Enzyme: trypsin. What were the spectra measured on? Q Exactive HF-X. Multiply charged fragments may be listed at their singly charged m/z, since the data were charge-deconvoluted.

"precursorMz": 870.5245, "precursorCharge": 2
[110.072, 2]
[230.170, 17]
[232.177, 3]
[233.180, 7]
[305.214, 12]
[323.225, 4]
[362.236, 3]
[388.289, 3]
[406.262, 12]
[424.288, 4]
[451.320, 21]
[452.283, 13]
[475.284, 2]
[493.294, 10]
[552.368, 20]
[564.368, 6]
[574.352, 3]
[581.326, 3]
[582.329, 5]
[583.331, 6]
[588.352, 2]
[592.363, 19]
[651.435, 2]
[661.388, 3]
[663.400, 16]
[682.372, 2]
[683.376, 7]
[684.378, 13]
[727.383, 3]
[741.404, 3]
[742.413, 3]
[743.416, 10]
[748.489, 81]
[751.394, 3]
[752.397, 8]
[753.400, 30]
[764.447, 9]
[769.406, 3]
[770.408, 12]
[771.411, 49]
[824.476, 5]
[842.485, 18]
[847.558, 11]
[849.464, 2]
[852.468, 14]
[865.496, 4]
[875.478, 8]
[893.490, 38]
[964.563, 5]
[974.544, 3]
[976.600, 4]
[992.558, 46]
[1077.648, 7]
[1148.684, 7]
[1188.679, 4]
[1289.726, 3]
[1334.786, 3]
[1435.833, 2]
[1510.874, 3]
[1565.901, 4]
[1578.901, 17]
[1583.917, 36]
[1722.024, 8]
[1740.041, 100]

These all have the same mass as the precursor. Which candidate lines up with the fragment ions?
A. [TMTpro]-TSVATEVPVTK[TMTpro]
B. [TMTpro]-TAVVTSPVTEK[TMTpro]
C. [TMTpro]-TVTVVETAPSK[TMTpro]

A ([TMTpro]-TSVATEVPVTK[TMTpro]). Matched b and y ions by option: 18 for A, 5 for B and 4 for C.

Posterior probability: 99%
Fragment annotation: 305.214 cleaved tag, 406.262 b1, 451.320 y1, 475.284 b2-H2O, 493.294 b2, 552.368 y2, 564.368 a3, 574.352 b3-H2O, 592.363 b3, 651.435 y3, 663.400 b4, 748.489 y4, 764.447 b5, 847.558 y5, 865.496 a6, 875.478 b6-H2O, 893.490 b6, 964.563 a7, 974.544 b7-H2O, 976.600 y6, 992.558 b7, 1077.648 y7, 1148.684 y8, 1188.679 b9, 1289.726 b10, 1334.786 y10, 1740.041 parent